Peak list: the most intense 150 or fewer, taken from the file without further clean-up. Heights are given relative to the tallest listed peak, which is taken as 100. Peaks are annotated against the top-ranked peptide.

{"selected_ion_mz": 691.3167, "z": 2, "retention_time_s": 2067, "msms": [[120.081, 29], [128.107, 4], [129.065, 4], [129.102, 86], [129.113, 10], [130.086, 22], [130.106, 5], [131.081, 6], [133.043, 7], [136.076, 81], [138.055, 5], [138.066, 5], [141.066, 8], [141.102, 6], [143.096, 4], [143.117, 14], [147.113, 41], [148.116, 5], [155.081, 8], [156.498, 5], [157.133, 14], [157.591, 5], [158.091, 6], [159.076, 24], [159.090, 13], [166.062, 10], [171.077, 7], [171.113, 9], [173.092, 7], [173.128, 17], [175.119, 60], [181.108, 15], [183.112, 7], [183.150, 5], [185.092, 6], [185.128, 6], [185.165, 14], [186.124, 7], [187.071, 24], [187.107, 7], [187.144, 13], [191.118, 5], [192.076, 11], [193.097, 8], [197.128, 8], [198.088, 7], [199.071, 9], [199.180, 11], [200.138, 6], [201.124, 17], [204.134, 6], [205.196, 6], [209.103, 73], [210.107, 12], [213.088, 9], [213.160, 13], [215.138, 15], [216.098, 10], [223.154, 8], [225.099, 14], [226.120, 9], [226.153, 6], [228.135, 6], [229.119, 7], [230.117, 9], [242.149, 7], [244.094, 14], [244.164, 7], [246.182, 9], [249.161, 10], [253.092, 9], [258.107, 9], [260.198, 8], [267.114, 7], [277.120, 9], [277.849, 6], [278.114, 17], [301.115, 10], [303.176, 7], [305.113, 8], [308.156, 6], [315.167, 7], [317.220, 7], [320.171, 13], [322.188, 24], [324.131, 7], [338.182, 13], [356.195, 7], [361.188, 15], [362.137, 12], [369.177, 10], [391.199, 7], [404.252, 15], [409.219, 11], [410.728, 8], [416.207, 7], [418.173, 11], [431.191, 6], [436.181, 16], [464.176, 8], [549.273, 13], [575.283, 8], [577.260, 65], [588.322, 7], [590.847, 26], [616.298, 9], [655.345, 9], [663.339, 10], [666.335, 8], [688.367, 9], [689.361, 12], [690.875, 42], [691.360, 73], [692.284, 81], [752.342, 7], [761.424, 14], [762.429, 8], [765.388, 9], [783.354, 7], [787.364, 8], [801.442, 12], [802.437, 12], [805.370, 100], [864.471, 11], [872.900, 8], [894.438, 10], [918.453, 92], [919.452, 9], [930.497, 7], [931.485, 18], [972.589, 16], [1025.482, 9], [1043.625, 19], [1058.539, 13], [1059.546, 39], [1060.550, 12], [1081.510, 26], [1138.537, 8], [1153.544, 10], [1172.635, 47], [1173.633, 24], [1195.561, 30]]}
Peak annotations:
- y1 +R, 175.119
- y3 +GE, 361.188
- y8, 918.453
- y9 +Y, 1081.510
- y10 +G, 1138.537
- y11 +G, 1195.561
- b2 +GE, 187.071
- b3 +G, 244.094
- b4 +G, 301.115
- b5 +Y, 464.176
- b6 +L, 577.260
- b8 +IN(+0.98), 805.370
- y1-NH3, 158.091
- b8-H2O, 787.364
- a2, 159.076
- a3, 216.098
- a5, 436.181
- int(GGY), 278.114
- int(GGYL), 391.199
- imm(R), 129.113
- imm(Y), 136.076
- y8 isotope, 919.452
Rank 1: GEGGYLIN(+0.98)SEGER (prob. 0.98)
Mods: deamidation on N8; Elemental formula: C57H88N16O24; Theoretical neutral mass: 1380.6157 Da; Bonds covered: 8 of 12; Neutral mass: 1380.619 Da; Order not shown by the fragments: G1-E2, I7-N8, S9-E10, G11-E12

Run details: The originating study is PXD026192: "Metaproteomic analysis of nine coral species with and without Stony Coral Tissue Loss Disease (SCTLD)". Sample conditions: organism: Meandrina meandrites; material: coral nubbin (tissue with skeleton). Peptides were generated by digestion with trypsin. Instrument used: Orbitrap Fusion Lumos.